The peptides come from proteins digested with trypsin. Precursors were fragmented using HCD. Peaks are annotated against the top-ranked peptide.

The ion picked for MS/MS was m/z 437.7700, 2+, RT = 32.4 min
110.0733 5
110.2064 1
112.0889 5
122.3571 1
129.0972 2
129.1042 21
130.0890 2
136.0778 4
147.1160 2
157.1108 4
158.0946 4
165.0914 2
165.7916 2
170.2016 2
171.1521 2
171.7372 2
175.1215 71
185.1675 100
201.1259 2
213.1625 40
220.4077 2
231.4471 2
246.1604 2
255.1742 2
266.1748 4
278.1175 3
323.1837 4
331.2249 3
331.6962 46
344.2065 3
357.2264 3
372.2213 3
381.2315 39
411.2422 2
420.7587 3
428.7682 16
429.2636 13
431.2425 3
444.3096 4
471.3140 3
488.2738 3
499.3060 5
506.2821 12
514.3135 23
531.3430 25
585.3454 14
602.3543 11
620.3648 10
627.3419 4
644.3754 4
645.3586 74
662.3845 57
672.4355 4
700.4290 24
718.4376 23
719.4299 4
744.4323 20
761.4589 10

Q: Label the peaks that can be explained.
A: y1 (175.1215); y2 (331.2249); y3 (444.3096); y4 (531.3430); y4++ (266.1748); y5 (662.3845); y5++ (331.6962); y6 (761.4589); y6++ (381.2315); b2 (213.1625); b3 (344.2065); b4 (431.2425); b6 (700.4290); y1-H2O (157.1108); y1-NH3 (158.0946); y4-NH3 (514.3135); y5-H2O (644.3754); y5-NH3 (645.3586); y5-NH3++ (323.1837); y6-NH3 (744.4323); a2 (185.1675); a6 (672.4355); precursor-H2O++ (428.7682); precursor-NH3++ (429.2636); internal SI (201.1259); internal SIR (357.2264); internal MSIR (488.2738); immonium R-NH3 (112.0889)

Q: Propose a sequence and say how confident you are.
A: LVMSIRR
Assignment confidence: 99%

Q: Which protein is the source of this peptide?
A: Replication protein A 70 kDa DNA-binding subunit (RPA1, P27694), residues 606 to 612.

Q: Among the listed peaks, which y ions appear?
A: y1, y2, y3, y4, y5 and y6.

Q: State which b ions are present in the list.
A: b2, b3, b4 and b6.